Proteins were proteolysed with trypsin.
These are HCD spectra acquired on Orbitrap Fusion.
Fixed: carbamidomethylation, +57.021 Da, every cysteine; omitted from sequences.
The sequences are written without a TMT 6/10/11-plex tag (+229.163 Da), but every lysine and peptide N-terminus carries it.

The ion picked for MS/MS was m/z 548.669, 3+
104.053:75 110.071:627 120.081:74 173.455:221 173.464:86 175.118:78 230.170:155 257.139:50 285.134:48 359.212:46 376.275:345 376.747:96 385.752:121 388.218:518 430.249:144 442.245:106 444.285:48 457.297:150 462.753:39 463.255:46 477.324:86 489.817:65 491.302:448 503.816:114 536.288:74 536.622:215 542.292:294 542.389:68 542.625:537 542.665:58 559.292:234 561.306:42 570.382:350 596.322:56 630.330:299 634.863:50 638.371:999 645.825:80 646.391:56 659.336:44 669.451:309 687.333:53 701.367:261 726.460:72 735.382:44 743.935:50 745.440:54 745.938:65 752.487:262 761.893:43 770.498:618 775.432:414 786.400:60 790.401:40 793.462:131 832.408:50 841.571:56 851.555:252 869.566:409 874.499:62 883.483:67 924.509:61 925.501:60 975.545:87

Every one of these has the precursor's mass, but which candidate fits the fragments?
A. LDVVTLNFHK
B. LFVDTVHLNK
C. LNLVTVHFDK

Selected: C, LNLVTVHFDK. Matched b and y ion counts: 2 for A, 2 for B and 14 for C.

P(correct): 99%
Fragment annotation: immonium H = 110.071; immonium F = 120.081; whole tag = 230.170; int(HF-CO) = 257.139; int(HF) = 285.134; y1 = 376.275; y4(2+) = 388.218; b2 = 457.297; y2 = 491.302; b7(2+) = 503.816; a3 = 542.389; prec-H2O(3+) = 542.665; b3 = 570.382; b9(2+) = 634.863; y3 = 638.371; b4 = 669.451; b5-H2O = 752.487; b5 = 770.498; y4 = 775.432; a6 = 841.571; b6-H2O = 851.555; b6 = 869.566; y5 = 874.499; y6 = 975.545